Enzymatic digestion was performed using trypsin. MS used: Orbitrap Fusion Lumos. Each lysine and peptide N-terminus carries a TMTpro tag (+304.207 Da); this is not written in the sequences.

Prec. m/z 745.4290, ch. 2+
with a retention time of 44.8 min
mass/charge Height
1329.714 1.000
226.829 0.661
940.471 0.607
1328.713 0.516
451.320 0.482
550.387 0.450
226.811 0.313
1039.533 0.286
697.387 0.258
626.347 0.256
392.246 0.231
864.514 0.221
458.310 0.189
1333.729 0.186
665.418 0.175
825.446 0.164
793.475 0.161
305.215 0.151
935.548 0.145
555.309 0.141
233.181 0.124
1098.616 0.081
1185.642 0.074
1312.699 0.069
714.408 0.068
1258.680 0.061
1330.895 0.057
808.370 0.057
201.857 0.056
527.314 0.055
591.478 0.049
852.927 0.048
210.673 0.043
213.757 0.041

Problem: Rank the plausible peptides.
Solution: SYAAQDVK
Confidence in the match: high

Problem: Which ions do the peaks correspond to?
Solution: 305.215 (cleaved tag), 392.246 (b1), 451.320 (y1), 527.314 (a2), 550.387 (y2), 555.309 (b2), 626.347 (b3), 665.418 (y3), 697.387 (b4), 793.475 (y4), 825.446 (b5), 864.514 (y5), 935.548 (y6), 940.471 (b6), 1039.533 (b7), 1098.616 (y7)